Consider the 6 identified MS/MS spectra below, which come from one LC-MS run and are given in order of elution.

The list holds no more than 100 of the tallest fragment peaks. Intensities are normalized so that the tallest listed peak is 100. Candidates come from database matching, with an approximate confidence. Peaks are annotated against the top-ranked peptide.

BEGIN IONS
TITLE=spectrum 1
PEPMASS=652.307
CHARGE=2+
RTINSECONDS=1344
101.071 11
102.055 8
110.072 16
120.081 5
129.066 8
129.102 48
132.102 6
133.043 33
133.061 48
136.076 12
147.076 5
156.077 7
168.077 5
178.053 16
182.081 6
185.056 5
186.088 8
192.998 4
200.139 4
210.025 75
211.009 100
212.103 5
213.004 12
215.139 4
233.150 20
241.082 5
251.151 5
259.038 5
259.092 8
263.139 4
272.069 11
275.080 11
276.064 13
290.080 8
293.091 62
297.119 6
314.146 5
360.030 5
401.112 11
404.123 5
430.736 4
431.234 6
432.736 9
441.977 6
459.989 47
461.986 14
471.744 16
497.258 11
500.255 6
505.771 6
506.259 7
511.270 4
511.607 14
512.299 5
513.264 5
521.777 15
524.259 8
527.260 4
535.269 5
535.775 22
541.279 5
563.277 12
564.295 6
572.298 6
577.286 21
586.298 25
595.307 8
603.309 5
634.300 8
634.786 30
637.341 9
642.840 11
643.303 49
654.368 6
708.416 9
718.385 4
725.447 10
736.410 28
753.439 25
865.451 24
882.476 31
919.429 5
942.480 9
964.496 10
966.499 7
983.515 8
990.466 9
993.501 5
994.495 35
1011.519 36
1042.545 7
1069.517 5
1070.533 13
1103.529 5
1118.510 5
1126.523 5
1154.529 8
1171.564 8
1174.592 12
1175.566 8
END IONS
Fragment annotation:
| m/z | ion |
|---|---|
| 101.071 | a1 |
| 102.055 | E immonium |
| 133.043 | C(cam) immonium |
| 133.061 | y1 |
| 168.077 | b2-H2O |
| 186.088 | b2 |
| 275.080 | y2-H2O |
| 276.064 | y2-NH3 |
| 293.091 | y2 |
| 297.119 | b3-NH3 |
| 314.146 | b3 |
| 404.123 | y3-H2O |
| 432.736 | b8-H2O(2+) |
| 497.258 | b9-H2O(2+) |
| 506.259 | b9(2+) |
| 524.259 | b5-NH3 |
| 541.279 | b5 |
| 637.341 | b6-NH3 |
| 643.303 | prec-H2O(2+) |
| 654.368 | b6 |
| 736.410 | b7-NH3 |
| 753.439 | b7 |
| 865.451 | b8-NH3 |
| 882.476 | b8 |
| 919.429 | y7 |
| 990.466 | y8 |
| 993.501 | b9-H2O |
| 994.495 | b9-NH3 |
| 1011.519 | b9 |
| 1118.510 | y9 |
| 1154.529 | b10-NH3 |
| 1171.564 | b10 |
| 1175.566 | y10 |
Best match: QGQARLVEEC[+57.0215]N (secure)
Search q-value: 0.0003
Protein match: Phosphatidylserine lipase ABHD16A (ABHD16A, O95870)
Location: 239-249
Protein's organism: Homo sapiens

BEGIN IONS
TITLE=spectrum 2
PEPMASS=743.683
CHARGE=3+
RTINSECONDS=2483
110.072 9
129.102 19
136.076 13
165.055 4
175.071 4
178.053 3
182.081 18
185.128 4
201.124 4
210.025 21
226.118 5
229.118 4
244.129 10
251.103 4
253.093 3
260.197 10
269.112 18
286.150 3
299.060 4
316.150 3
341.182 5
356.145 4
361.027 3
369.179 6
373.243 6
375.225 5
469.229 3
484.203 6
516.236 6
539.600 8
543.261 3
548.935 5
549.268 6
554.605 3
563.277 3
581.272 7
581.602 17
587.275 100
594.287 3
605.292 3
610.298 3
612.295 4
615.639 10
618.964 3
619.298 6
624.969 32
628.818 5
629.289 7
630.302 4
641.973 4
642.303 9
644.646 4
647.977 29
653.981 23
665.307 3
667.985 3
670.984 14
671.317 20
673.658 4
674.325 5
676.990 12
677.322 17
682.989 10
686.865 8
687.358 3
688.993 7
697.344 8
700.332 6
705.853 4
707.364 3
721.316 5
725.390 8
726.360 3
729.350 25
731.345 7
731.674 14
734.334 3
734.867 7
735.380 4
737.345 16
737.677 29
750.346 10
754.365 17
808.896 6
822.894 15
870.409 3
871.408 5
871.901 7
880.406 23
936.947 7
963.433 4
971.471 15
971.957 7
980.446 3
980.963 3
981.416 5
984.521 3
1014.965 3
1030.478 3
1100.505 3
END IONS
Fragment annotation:
| m/z | ion |
|---|---|
| 110.072 | H immonium |
| 136.076 | Y immonium |
| 182.081 | y1 |
| 251.103 | y2-H2O |
| 269.112 | y2 |
| 286.150 | b2 |
| 316.150 | LSD internal |
| 356.145 | y3 |
| 469.229 | y4 |
| 628.818 | b10(2+) |
| 629.289 | y10(2+) |
| 697.344 | b11(2+) |
| 700.332 | y17(3+) |
| 721.316 | y6 |
| 729.350 | b6 |
| 737.345 | prec-H2O(3+) |
| 737.677 | prec-NH3(3+) |
| 750.346 | y12(2+) |
| 754.365 | b12(2+) |
| 822.894 | b13(2+) |
| 871.408 | b14-H2O(2+) |
| 871.901 | b14-NH3(2+) |
| 880.406 | b14(2+) |
| 936.947 | b15(2+) |
| 963.433 | y16-NH3(2+) |
| 971.471 | b8 |
| 971.957 | y16(2+) |
| 1014.965 | b17-H2O(2+) |
Best match: ERQLSDIEERHNHDLSSY at M+1 (secure)
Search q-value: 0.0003
Protein match: Neurofilament medium polypeptide (NEFM, P07197)
Location: 342-359
Protein's organism: Homo sapiens

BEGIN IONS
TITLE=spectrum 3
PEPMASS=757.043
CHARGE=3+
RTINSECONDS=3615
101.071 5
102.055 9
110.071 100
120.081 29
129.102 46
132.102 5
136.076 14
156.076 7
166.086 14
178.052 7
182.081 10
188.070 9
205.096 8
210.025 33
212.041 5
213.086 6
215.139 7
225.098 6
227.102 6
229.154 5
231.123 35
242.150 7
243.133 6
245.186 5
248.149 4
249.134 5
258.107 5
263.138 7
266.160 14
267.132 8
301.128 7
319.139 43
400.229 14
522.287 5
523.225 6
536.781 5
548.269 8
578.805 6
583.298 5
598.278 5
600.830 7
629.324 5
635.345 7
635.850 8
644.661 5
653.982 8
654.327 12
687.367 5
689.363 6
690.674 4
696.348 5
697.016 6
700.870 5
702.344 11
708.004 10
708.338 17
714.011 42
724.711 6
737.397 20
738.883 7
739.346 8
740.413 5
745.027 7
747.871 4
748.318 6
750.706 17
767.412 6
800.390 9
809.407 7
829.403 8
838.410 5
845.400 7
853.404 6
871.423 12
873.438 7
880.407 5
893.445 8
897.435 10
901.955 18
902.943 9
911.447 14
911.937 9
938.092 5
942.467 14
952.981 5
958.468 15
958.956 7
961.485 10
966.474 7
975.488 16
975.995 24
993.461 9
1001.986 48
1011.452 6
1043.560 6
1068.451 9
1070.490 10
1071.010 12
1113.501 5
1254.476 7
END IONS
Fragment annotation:
| m/z | ion |
|---|---|
| 102.055 | E immonium |
| 110.071 | H immonium |
| 120.081 | F immonium |
| 136.076 | Y immonium |
| 182.081 | y1 |
| 248.149 | b2-H2O |
| 249.134 | b2-NH3 |
| 266.160 | b2 |
| 301.128 | y2-H2O |
| 319.139 | y2 |
| 523.225 | y4 |
| 600.830 | b10(2+) |
| 635.345 | b11-H2O(2+) |
| 635.850 | b11-H2O(2+) 13C |
| 714.011 | y18(3+) |
| 750.706 | prec-H2O(3+) |
| 873.438 | b15(2+) |
| 893.445 | b16-NH3(2+) |
| 901.955 | b16(2+) |
| 958.468 | y16(2+) |
| 966.474 | b17-H2O(2+) |
| 975.488 | b17(2+) |
| 975.995 | b17(2+) 13C |
| 993.461 | y17-NH3(2+) |
| 1001.986 | y17(2+) |
| 1068.451 | y9 |
| 1070.490 | y18(2+) |
Best match: KHSNIVRLHDSISEEGFHY at M+1 (probable)
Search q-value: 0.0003
Protein match: Calcium/calmodulin-dependent protein kinase type II subunit beta (CAMK2B, Q13554)
Location: 69-87
Protein's organism: Homo sapiens

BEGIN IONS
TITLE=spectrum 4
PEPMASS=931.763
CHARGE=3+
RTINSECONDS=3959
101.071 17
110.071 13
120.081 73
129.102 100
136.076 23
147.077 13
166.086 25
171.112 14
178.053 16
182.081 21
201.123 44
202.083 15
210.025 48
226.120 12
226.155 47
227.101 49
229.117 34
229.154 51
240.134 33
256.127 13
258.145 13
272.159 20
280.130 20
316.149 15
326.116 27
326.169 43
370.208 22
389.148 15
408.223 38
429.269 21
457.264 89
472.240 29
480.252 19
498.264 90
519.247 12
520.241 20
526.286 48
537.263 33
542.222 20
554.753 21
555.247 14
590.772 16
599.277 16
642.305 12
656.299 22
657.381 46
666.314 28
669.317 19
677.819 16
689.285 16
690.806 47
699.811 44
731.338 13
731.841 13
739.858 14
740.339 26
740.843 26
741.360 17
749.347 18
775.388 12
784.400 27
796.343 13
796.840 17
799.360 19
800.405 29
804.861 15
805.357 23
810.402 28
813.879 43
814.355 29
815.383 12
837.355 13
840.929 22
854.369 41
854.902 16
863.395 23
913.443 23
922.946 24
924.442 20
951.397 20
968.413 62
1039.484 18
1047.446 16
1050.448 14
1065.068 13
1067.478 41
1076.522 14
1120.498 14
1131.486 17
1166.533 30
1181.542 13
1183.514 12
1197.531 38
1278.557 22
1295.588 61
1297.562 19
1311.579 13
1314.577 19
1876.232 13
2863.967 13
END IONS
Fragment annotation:
| m/z | ion |
|---|---|
| 101.071 | Q immonium |
| 120.081 | F immonium |
| 166.086 | y1 |
| 201.123 | VE-CO internal |
| 202.083 | NS internal |
| 226.120 | QP internal |
| 226.155 | PK internal |
| 229.117 | VE internal |
| 240.134 | EK-H2O internal |
| 258.145 | EK internal |
| 280.130 | y2 |
| 316.149 | SVE internal |
| 370.208 | b4 |
| 408.223 | y3 |
| 480.252 | b5-H2O |
| 498.264 | b5 |
| 519.247 | y4-H2O |
| 520.241 | b10(2+) |
| 537.263 | y4 |
| 542.222 | PSQND internal |
| 554.753 | b11-H2O(2+) |
| 555.247 | b11-NH3(2+) |
| 590.772 | b12-NH3(2+) |
| 599.277 | b12(2+) |
| 656.299 | b13(2+) |
| 666.314 | y5 |
| 690.806 | b14-H2O(2+) |
| 699.811 | b14(2+) |
| 740.339 | b15-H2O(2+) |
| 740.843 | b15-NH3(2+) |
| 741.360 | y13(2+) |
| 749.347 | b15(2+) |
| 804.861 | b16-H2O(2+) |
| 805.357 | b16-NH3(2+) |
| 810.402 | b8 |
| 813.879 | b16(2+) |
| 837.355 | y7-NH3 |
| 854.369 | y7 |
| 854.902 | b17-NH3(2+) |
| 863.395 | b17(2+) |
| 924.442 | b9 |
| 951.397 | y8-NH3 |
| 968.413 | y8 |
| 1039.484 | b10 |
| 1047.446 | y19-NH3(2+) |
| 1050.448 | y9-NH3 |
| 1067.478 | y9 |
| 1166.533 | y10 |
| 1197.531 | b12 |
| 1278.557 | y11-NH3 |
| 1295.588 | y11 |
| 1311.579 | b13 |
Best match: SGPKQPSQNDSANSVEVVNGMEEKNF at M+1 (secure)
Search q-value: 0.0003
Protein match: Autophagy-related protein 2 homolog B (ATG2B, Q96BY7)
Location: 1769-1794
Protein's organism: Homo sapiens

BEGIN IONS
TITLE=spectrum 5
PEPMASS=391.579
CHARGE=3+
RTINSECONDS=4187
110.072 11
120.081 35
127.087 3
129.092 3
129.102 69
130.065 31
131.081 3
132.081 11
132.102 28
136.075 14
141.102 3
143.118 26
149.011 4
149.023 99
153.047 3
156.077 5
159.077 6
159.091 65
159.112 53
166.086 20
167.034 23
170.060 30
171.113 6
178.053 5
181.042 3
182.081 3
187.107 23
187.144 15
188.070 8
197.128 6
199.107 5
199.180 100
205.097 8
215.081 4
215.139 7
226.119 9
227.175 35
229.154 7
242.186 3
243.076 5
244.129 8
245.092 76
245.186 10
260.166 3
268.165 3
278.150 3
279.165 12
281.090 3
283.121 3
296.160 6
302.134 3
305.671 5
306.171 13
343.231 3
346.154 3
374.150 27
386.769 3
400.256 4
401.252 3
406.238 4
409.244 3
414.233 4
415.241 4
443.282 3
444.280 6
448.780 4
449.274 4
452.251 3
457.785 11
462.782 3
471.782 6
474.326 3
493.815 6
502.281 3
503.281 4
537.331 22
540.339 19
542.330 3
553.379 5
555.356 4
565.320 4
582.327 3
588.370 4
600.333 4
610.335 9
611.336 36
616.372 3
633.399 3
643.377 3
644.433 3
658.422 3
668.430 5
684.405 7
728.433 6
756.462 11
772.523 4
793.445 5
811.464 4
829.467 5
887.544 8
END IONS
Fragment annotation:
| m/z | ion |
|---|---|
| 132.102 | y1 |
| 159.112 | a2 |
| 187.107 | b2 |
| 227.175 | y2-H2O |
| 229.154 | y4-NH3(2+) |
| 245.186 | y2 |
| 268.165 | b3-H2O |
| 386.769 | y7(2+) |
| 444.280 | y8(2+) |
| 474.326 | y4 |
| 493.815 | y9(2+) |
| 537.331 | y10(2+) |
| 644.433 | y6 |
| 772.523 | y7 |
Best match: VSVDKGLKTIL (probable)
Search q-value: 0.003
Protein match: Trifunctional enzyme subunit alpha, mitochondrial (HADHA, P40939)
Location: 379-389
Protein's organism: Homo sapiens

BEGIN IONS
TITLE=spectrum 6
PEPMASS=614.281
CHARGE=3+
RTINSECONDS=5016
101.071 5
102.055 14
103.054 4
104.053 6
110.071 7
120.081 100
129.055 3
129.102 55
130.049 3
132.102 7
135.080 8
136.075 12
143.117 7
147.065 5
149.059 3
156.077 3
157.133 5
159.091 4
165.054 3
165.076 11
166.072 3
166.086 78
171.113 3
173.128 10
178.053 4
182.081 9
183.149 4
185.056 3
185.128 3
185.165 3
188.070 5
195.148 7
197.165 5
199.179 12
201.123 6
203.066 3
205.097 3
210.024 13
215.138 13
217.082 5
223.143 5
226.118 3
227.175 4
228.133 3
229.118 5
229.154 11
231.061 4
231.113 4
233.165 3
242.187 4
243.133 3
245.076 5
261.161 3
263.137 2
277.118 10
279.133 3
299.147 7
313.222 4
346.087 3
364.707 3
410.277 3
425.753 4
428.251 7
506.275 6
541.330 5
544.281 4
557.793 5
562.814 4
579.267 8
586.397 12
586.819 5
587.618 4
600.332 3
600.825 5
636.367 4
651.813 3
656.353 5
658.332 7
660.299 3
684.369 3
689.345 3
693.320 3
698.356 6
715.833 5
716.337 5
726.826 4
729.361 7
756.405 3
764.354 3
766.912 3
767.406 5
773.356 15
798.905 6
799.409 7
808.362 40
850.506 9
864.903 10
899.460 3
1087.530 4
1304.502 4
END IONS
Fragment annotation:
| m/z | ion |
|---|---|
| 102.055 | E immonium |
| 104.053 | M immonium |
| 120.081 | F immonium |
| 166.086 | y1 |
| 242.187 | b2 |
| 277.118 | y2-H2O |
| 313.222 | b3 |
| 346.087 | DDD internal |
| 428.251 | b4 |
| 541.330 | b5 |
| 544.281 | b10(2+) |
| 600.825 | b11(2+) |
| 656.353 | b6 |
| 658.332 | b12(2+) |
| 715.833 | b13(2+) |
| 716.337 | b13(2+) 13C |
| 764.354 | b14-H2O(2+) |
| 773.356 | b14(2+) |
| 1087.530 | b10 |
Best match: KLADIDKDGMLDDDEF at M+1 (secure)
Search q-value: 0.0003
Protein match: EH domain-containing protein 3 (EHD3, Q9NZN3)
Location: 486-501
Protein's organism: Homo sapiens

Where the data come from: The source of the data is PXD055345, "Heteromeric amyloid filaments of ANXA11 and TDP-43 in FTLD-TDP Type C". Species of origin: Homo sapiens. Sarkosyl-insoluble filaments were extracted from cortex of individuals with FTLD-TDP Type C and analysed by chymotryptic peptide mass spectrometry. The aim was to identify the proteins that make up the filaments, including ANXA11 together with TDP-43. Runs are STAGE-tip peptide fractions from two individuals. Sample conditions: material: prefrontal cortex, sarkosyl-insoluble filament extract; clinical group: FTLD-TDP type C; extract: sarkosyl-insoluble, chymotrypsin digest; fraction: 1. Peptides were generated by digestion with chymotrypsin. Setup: Q Exactive Plus, HCD.